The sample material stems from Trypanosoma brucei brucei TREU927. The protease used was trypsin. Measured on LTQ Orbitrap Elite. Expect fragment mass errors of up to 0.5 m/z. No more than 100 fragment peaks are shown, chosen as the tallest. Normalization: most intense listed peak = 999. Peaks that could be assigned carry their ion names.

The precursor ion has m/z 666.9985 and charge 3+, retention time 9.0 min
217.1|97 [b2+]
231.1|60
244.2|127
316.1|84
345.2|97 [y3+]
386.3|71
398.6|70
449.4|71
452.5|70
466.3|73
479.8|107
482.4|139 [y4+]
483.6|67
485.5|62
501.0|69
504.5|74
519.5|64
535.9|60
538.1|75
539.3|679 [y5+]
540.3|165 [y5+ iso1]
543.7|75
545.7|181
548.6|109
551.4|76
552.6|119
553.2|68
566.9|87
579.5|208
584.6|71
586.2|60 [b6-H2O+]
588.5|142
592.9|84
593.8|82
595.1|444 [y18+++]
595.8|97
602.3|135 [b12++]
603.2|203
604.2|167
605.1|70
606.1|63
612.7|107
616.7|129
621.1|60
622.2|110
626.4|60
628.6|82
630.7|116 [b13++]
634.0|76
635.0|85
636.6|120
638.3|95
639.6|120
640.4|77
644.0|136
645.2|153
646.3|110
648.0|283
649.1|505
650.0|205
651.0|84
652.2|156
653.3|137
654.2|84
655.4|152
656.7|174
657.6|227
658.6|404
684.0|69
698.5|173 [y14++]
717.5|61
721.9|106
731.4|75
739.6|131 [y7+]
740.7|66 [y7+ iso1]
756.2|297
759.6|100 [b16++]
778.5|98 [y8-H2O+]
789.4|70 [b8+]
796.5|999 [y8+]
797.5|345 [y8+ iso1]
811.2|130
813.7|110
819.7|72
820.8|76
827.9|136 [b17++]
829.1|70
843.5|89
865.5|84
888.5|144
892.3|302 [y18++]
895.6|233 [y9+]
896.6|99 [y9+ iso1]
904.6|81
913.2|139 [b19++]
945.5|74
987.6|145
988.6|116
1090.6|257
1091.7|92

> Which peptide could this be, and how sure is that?
* SEGSKDGKDEAVGSIGHGLR, 99%